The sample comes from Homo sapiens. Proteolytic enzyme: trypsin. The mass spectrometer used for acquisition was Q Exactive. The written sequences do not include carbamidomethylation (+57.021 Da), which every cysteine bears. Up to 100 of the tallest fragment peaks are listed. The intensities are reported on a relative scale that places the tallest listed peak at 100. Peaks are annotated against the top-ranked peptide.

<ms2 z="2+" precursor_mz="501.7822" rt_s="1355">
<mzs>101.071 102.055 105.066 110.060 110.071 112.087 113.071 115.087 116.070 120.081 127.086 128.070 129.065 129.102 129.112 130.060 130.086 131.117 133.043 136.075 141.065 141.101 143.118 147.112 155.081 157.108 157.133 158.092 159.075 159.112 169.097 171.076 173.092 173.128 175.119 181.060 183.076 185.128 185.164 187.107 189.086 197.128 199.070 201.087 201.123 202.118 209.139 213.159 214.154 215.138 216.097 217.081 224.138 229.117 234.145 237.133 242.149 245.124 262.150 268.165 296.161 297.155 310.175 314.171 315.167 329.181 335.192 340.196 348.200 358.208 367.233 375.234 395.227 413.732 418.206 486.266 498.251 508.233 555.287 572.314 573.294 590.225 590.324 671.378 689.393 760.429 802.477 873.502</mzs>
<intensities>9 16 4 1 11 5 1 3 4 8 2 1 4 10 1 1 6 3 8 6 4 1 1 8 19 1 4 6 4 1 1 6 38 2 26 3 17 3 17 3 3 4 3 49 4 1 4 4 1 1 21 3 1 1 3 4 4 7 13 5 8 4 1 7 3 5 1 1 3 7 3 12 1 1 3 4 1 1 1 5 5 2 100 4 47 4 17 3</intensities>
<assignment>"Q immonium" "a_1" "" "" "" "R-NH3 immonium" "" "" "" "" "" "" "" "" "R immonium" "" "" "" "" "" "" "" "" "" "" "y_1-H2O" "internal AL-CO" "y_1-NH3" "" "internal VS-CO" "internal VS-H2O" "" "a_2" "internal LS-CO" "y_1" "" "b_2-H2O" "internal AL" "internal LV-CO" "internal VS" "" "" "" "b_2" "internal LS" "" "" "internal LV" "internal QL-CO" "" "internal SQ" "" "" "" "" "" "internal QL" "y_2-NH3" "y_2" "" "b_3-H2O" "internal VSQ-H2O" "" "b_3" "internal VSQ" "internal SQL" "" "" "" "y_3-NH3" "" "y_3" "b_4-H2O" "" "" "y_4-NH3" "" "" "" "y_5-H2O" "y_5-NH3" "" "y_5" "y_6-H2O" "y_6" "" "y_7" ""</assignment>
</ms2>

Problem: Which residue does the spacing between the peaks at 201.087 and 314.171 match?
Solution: With a residue mass of 113.084, leucine or isoleucine (L/I) matches the gap of 113.084.

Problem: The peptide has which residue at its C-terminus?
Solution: It is arginine (R).

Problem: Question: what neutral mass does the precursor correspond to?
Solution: Neutral mass = 2 × (m/z − 1.00728) = 1001.550 Da.

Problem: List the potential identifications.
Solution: EALVSQLSR (confidence 99%)

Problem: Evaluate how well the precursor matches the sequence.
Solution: The calculated m/z is 501.7826, so the error is -0.7 ppm.

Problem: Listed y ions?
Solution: y1, y2, y3, y5, y6 and y7.

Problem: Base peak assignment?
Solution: m/z 590.324 is labelled y_5, which refers to the last 5 residues (SQLSR), charge 1+.

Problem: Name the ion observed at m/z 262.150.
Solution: The m/z 262.150 peak is y_2, meaning the last 2 residues (SR), charge 1+.